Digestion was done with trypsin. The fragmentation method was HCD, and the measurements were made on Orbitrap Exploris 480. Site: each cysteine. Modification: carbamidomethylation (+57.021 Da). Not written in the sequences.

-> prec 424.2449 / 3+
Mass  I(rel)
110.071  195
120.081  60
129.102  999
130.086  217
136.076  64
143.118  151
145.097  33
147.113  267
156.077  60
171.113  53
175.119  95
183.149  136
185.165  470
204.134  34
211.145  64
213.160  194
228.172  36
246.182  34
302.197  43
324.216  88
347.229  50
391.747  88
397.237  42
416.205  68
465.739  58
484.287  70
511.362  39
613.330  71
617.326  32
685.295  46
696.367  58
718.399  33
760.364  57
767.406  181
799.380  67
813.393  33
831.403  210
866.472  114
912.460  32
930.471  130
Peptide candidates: {"KVIVAM(ox)EHTVK": "99%"}
Mods: oxidation on M6
Matched intensity: 63%
Cleavages seen: 9 of 10
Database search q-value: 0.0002
Order not shown by the fragments: K1-V2
Ions assigned:
110.071  imm(H)
129.102  y1-H2O
130.086  y1-NH3
147.113  y1
211.145  b2-NH3
228.172  b2
246.182  y2
347.229  y3
416.205  y7²⁺
465.739  y8²⁺
484.287  y4
511.362  b5
613.330  y5
696.367  y6-CH4SO
760.364  y6
767.406  y7-CH4SO
813.393  y7-H2O
831.403  y7
866.472  y8-CH4SO
912.460  y8-H2O
930.471  y8